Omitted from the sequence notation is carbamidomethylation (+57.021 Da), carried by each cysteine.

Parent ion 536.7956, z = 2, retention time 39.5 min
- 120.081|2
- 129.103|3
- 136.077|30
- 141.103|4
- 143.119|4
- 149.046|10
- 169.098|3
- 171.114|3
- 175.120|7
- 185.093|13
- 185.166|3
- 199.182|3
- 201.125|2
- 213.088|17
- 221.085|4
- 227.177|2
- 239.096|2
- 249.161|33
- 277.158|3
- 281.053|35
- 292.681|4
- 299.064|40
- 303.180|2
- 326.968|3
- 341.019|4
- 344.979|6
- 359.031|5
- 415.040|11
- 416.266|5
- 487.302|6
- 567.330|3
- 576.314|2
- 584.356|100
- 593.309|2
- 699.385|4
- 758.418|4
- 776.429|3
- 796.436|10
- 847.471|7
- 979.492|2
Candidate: YLPN(deam)PALQR - near certain, 99%
Theoretical neutral mass: 1071.5713 Da
Intensity explained: 60%
Backbone bonds with an ion: 7 of 8
Protein match: Cytochrome P450 1A2 (CYP1A2, P05177)
Residues: 244-252
Taxon: Homo sapiens
Observed mass: 1071.577 Da
Assignments: 584.356 is y5, 249.161 is a2, 136.077 is imm(Y), 213.088 is int PN(deam), 185.093 is int PN(deam)-CO, 796.436 is y7, 175.120 is y1, 487.302 is y4, 416.266 is y3, 292.681 is y5 2+, 699.385 is y6, 141.103 is int PA-CO, 277.158 is b2, 169.098 is int PA, 567.330 is y5-NH3, 303.180 is y2

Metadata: Biological source: Homo sapiens. The sample was digested using trypsin. How were the ions fragmented? By HCD.